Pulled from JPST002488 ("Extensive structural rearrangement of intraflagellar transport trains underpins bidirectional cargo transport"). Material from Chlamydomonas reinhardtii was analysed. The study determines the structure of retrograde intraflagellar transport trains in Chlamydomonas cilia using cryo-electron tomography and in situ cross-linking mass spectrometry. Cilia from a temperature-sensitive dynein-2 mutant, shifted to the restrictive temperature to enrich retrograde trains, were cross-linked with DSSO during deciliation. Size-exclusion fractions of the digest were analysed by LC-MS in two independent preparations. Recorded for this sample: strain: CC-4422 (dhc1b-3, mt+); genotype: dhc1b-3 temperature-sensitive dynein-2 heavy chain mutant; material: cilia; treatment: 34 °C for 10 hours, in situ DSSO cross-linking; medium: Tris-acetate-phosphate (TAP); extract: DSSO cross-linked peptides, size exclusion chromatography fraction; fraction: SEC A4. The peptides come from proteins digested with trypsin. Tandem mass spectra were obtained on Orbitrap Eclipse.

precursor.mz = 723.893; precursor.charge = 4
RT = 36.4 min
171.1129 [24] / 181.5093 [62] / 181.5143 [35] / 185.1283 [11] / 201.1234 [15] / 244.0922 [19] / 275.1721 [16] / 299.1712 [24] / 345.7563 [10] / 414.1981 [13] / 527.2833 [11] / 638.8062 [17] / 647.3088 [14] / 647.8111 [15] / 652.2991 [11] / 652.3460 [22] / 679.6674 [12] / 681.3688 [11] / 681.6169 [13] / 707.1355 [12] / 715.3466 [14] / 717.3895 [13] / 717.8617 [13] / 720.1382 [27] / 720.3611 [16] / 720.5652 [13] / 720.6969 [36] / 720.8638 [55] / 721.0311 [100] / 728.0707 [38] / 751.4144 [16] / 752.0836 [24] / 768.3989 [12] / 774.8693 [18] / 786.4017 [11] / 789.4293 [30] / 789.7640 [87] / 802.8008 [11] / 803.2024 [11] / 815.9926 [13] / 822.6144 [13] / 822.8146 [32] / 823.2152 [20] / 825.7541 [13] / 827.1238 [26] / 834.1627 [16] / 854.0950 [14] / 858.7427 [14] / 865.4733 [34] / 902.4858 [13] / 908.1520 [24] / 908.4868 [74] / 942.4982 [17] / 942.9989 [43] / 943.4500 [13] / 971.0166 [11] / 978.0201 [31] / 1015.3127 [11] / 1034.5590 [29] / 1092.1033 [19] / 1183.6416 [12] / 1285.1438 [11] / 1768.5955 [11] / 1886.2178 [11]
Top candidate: AVENINAIIAPALKGM[Oxidation]DPVKQAEIDQK
ID confidence: 0.90
Mods: oxidation on M16
Intensity explained: 26%
Bond coverage: 8 of 26
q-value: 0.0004
Precursor neutral mass: 2891.543 Da
Residues whose order the peaks leave open: A1-V2, E3-N4, A7-I8, P11-D25, Q26-K27
Peak identities: 171.1129 is b2; 275.1721 is y2; 414.1981 is b4; 527.2833 is b5; 652.3460 is y18^3; 681.3688 is y25^4; 681.6169 is y25^4+i; 751.4144 is y21^3; 789.4293 is y22^3; 827.1238 is y23^3; 908.1520 is y25^3; 908.4868 is y25^3+i; 942.4982 is y17^2; 978.0201 is y18^2; 1034.5590 is y19^2; 1183.6416 is y22^2